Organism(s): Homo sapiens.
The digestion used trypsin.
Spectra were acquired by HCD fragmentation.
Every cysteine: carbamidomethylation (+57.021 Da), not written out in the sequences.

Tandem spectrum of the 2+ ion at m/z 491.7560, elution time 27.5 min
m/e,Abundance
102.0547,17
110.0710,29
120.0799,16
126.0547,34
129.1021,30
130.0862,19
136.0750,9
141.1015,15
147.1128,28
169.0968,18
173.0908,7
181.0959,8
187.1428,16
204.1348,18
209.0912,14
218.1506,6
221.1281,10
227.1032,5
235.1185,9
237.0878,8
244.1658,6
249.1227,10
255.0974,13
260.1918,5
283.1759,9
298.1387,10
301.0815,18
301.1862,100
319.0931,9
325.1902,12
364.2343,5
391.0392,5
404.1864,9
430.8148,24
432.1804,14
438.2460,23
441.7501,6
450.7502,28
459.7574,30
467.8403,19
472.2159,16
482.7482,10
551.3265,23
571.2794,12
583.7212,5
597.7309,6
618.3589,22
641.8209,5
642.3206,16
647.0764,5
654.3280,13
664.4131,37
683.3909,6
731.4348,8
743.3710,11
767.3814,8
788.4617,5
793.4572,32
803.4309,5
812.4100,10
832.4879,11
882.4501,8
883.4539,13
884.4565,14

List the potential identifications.
[+42.0106]-M[+15.9949]EILHPGK, probability 99%

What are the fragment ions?
147.1128: y1
204.1348: y2
301.1862: y3
438.2460: y4
551.3265: y5
664.4131: y6
793.4572: y7
319.0931: b2
432.1804: b3
129.1021: y1-18
130.0862: y1-17
283.1759: y3-18
255.0974: b2-64
301.0815: b2-18
404.1864: a3
459.7574: parent-64^2
482.7482: parent-18^2
364.2343: int(ILH)
102.0547: Imm-E
110.0710: Imm-H